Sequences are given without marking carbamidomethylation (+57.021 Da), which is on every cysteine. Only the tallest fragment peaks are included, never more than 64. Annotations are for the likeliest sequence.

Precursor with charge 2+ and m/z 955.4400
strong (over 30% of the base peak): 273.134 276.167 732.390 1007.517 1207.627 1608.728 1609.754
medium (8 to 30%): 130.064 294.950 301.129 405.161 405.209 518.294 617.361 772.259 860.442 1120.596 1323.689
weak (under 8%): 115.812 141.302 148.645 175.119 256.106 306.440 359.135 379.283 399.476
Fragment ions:
ion	m/z
y1	175.12
y2	276.17
y3	405.21
y4	518.29
y5	617.36
y6	732.39
y7	860.44
y8	1007.52
y9	1120.60
y10	1207.63
y14	1608.73
b2	301.13
b7-17	772.26
a2	273.13
internal-WGD	359.14
Match: NWGDNDSIFQDVIETR picked at isotope +1 - 90%
Modified residues: none
Calculated monoisotopic mass: 1907.8650 Da
Protein: Neural cell adhesion molecule L1-like protein (CHL1, O00533)
Measured neutral mass: 1908.865 Da (M+1 peak)
Residues the ladder does not order: N1-W2, G3-D6

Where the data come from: This one is from Homo sapiens. Peptides were produced with trypsin as the protease. Fragmentation: HCD.